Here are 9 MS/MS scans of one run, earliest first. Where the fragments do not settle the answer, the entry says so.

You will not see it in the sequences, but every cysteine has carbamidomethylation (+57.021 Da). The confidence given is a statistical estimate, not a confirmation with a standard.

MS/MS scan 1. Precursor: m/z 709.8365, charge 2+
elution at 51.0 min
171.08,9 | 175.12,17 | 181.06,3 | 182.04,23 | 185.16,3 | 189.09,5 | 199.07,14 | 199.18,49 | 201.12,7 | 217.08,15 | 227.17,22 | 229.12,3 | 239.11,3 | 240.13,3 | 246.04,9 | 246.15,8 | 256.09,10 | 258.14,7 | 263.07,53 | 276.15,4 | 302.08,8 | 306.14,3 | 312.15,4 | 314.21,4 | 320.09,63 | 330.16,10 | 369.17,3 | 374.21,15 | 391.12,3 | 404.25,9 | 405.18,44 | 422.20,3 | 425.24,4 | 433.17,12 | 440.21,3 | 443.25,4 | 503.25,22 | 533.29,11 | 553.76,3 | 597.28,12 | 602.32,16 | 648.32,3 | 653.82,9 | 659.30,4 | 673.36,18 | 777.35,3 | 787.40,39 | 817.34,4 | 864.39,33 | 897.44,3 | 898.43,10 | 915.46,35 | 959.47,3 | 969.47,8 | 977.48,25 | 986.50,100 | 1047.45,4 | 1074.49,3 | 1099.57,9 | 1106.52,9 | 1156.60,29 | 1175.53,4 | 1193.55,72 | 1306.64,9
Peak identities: y1 +R = 175.12 | y3 +AQ = 374.21 | y4 +E = 503.25 | y5 +V = 602.32 | y8 +TDP = 915.46 | y9 +A = 986.50 | y10 +L = 1099.57 | y11 +G = 1156.60 | b2 +M[Oxidation]D = 263.07 | b3 +G = 320.09 | b4 +L = 433.17 | b8 = 817.34 | y8-H2O = 897.44 | y8-NH3 = 898.43 | y9-NH3 = 969.47 | b2-CH4SO = 199.07 | b3-CH4SO = 256.09 | b3-H2O = 302.08 | b4-CH4SO = 369.17 | b5-CH4SO = 440.21 | a4 = 405.18 | int. TD-CO = 189.09 | int. VE-CO = 201.12 | int. TD = 217.08 | int. VE = 229.12 | int. DPV = 312.15
ID: M[Oxidation]DGLATDPVEAQR (confidence 0.85); alternatively something unlisted (confidence 0.15)
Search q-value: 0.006

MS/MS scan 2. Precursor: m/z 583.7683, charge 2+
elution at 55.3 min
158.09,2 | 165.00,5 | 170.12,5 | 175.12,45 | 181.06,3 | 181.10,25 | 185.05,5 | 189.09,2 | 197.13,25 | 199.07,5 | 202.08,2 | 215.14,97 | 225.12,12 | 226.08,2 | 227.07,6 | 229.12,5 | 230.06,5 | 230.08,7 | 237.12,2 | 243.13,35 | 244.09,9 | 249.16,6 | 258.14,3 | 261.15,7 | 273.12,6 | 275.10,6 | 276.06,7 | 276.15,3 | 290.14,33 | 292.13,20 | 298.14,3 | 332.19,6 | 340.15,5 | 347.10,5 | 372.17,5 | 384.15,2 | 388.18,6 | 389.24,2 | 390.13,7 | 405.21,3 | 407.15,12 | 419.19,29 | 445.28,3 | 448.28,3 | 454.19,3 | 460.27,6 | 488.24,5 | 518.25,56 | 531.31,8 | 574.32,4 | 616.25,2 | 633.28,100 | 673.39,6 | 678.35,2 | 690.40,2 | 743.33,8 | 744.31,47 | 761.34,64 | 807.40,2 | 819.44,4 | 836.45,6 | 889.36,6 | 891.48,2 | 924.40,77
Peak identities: y1 +R = 175.12 | y2 +D = 290.14 | y3 +E = 419.19 | y4 +V = 518.25 | y5 +D = 633.28 | y6 +Q = 761.34 | y7 +Y = 924.40 | b2 +EL = 243.13 | y1-NH3 = 158.09 | y2-NH3 = 273.12 | y5-NH3 = 616.25 | y6-H2O = 743.33 | y6-NH3 = 744.31 | y6-H2O++ = 372.17 | y7-NH3++ = 454.19 | b2-H2O = 225.12 | b3-H2O = 388.18 | a2 = 215.14 | int. VE = 229.12 | int. QD = 244.09 | int. YQ = 292.13 | int. LYQ = 405.21 | int. YQD = 407.15
ID: ELYQDVEDR (confidence 0.99)
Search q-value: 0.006

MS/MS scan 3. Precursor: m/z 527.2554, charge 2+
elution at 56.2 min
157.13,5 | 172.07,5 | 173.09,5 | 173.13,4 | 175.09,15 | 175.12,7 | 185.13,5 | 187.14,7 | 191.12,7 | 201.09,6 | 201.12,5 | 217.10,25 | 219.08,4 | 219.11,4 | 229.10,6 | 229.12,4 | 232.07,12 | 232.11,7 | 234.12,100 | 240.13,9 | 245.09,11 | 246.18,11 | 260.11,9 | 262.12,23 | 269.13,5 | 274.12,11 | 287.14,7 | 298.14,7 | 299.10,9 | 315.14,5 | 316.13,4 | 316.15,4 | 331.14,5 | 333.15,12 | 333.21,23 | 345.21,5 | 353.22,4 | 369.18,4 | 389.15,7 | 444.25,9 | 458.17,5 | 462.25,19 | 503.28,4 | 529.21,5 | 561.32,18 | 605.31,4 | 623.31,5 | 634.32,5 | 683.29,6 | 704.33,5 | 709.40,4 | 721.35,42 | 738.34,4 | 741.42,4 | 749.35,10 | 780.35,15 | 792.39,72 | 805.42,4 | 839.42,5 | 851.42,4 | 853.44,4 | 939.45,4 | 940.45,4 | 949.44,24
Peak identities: y2 +VK = 246.18 | y3 +S = 333.21 | y4 +E = 462.25 | y5 +V = 561.32 | y6 +C = 721.35 | y7 +A = 792.39 | y8 +F = 939.45 | b2 +NF = 262.12 | b3 +A = 333.15 | y4-H2O = 444.25 | b2-NH3 = 245.09 | b3-H2O = 315.14 | b3-NH3 = 316.13 | a2 = 234.12 | int. FA-CO = 191.12 | int. VE-CO = 201.12 | int. FA = 219.11 | int. VE = 229.12 | int. AC = 232.07 | int. CV-CO = 232.11 | int. CV = 260.11 | int. VES-H2O = 298.14 | int. VES = 316.15 | int. ACV = 331.14 | int. CVE = 389.15 | y8 13C = 940.45
ID: NFACVESVK (confidence 0.99)
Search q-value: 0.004

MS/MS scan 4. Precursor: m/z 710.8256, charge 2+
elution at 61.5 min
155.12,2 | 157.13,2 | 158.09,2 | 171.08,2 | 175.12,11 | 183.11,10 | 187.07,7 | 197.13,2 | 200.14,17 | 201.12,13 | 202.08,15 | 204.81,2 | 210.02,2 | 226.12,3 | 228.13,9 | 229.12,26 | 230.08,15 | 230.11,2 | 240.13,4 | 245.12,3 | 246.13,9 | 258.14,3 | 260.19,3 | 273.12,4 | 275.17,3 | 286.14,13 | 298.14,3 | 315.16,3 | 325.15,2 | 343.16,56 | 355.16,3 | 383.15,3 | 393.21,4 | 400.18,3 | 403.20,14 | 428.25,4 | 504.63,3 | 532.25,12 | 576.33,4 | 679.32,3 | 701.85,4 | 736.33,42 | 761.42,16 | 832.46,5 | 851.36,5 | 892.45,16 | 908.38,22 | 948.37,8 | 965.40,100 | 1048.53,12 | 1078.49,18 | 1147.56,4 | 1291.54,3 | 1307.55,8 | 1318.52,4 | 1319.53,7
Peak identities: no ion series assigned
ID: no reliable match

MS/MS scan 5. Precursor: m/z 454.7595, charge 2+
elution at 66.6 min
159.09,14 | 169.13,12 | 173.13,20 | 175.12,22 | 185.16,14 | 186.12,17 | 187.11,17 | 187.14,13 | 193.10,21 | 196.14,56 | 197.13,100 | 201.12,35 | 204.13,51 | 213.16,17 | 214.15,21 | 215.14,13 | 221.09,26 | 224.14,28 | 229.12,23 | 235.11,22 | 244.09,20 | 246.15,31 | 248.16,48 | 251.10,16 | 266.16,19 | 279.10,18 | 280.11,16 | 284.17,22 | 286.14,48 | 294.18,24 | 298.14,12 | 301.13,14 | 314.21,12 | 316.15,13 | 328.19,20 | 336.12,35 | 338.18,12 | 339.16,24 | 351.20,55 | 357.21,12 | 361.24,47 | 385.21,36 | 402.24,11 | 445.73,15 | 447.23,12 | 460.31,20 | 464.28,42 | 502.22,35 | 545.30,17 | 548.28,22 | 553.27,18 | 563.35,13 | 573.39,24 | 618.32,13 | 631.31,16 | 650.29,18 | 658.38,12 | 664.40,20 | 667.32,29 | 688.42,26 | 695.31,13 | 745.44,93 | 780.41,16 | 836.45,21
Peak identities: y2 +TK = 248.16 | y3 +L = 361.24 | y4 +V = 460.31 | y5 +L = 573.39 | y6 +D = 688.42 | y7 +G = 745.44 | b2 +YG = 221.09 | b3 +D = 336.12 | a2 = 193.10 | int. GDL = 286.14 | int. VLT = 314.21 | int. DLV = 328.19 | int. GDLV = 385.21
ID: YGDLVLTK (confidence 0.90)
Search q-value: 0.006

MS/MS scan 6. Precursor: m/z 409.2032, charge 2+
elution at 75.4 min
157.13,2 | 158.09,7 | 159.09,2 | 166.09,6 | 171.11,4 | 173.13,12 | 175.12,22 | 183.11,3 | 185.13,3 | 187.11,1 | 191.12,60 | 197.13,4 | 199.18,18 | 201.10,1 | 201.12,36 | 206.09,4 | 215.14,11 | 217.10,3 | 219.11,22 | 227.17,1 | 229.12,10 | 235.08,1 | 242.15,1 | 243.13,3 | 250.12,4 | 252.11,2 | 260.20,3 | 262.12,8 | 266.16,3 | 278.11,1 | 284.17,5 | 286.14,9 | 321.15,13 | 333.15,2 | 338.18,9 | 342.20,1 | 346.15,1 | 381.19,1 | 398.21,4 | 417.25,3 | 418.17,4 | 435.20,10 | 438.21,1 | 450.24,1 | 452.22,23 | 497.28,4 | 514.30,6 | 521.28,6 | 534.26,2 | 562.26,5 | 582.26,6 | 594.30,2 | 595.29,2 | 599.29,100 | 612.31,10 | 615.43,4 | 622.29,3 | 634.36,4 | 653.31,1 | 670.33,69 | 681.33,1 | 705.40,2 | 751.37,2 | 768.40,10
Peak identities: no ion series assigned
ID: no reliable match

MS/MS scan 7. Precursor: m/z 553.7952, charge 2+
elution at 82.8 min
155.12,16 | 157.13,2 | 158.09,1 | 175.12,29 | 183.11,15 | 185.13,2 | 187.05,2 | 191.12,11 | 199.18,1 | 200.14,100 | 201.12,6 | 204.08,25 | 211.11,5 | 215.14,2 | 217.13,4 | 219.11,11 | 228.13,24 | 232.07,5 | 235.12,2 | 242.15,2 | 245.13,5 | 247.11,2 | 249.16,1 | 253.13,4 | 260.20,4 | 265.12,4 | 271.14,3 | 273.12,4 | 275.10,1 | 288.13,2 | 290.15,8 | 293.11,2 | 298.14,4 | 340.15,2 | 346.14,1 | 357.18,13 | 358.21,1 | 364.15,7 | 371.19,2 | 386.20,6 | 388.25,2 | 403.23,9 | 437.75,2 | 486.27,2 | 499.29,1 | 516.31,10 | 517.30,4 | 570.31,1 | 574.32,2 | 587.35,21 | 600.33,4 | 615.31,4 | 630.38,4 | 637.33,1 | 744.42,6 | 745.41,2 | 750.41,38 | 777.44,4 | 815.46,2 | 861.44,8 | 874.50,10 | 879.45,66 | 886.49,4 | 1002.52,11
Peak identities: y1 +R = 175.12 | y2 +D = 290.15 | y3 +I = 403.23 | y4 +I = 516.31 | y5 +A = 587.35 | y6 +Y = 750.41 | y7 +E = 879.45 | b2 +NI = 228.13 | b3 +E = 357.18 | y1-NH3 = 158.09 | y2-NH3 = 273.12 | y3-NH3 = 386.20 | y4-NH3 = 499.29 | y7-H2O = 861.44 | b2-NH3 = 211.11 | b3-NH3 = 340.15 | a2 = 200.14 | int. AI-CO = 157.13 | int. AI = 185.13 | int. EY-CO = 265.12 | int. EY-H2O = 275.10 | int. EY = 293.11 | int. EYA-H2O = 346.14 | int. EYA = 364.15
ID: NIEYAIIDR (confidence 0.98)
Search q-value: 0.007

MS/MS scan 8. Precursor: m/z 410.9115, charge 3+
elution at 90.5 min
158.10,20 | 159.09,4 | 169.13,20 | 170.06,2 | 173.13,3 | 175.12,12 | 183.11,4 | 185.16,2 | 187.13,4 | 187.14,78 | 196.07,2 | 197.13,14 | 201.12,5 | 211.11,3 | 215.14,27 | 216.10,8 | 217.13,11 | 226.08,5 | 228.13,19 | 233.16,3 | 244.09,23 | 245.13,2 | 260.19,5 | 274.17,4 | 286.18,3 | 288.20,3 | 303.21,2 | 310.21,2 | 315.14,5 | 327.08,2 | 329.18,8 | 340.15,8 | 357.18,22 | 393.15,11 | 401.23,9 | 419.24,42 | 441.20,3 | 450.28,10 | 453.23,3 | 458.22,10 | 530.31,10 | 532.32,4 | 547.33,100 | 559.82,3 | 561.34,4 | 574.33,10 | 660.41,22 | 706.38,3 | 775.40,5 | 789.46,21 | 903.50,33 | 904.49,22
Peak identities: no ion series assigned
ID: unknown

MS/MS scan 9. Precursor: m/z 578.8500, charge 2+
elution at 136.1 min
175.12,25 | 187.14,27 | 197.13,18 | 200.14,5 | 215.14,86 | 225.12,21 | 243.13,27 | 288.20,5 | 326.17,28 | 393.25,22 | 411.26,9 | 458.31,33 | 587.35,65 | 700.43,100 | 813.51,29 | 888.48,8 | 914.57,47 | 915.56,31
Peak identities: y1 +R = 175.12 | y2 +I = 288.20 | y4 +AV = 458.31 | y5 +E = 587.35 | y6 +L = 700.43 | y7 +I = 813.51 | y8 +T = 914.57 | b2 +EL = 243.13 | b2-H2O = 225.12 | b3-H2O = 326.17 | a2 = 215.14
ID: ELTILEAVIR (confidence 0.99)
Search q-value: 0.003

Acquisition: The digestion used trypsin. Instrument for these spectra: Q Exactive.